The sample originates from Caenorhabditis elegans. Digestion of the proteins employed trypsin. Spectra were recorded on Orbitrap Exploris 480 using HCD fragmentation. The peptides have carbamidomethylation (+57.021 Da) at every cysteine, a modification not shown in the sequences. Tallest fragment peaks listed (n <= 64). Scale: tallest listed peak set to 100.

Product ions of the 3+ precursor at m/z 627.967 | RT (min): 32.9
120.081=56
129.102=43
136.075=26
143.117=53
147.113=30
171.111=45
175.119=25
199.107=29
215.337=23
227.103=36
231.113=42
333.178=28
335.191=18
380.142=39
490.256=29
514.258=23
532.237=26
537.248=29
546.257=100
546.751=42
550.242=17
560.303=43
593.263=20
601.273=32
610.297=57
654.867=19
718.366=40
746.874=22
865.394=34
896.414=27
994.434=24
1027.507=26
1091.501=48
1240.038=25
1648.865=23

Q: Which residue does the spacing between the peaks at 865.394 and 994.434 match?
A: Spacing 129.040 -> glutamate (E), residue mass 129.043.

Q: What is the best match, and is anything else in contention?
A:
1. VATYDLQPEM(ox)SAAGVADK, 99%

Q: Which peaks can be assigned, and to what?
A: y1 +K (147.113), y3 +AD (333.178), y6 +AGV (560.303), y8 +SA (718.366), y9 +M(ox) (865.394), y10 +E (994.434), y11 +P (1091.501), y11++ (546.257), y12++ +Q (610.297), b2 +VA (171.111), b5 +TYD (550.242), y1-H2O (129.102), y11-CH4SO (1027.507), y11-CH4SO++ (514.258), y11-H2O++ (537.248), y12-H2O++ (601.273), b5-H2O (532.237), a2 (143.117), internal PE-CO (199.107), internal PE (227.103), internal TYD (380.142), imm. Y (136.075)

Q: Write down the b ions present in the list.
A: b2 and b5.

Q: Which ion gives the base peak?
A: Peak at m/z 546.257, assigned y11++: the last 11 residues (PEMSAAGVADK), charge 2+.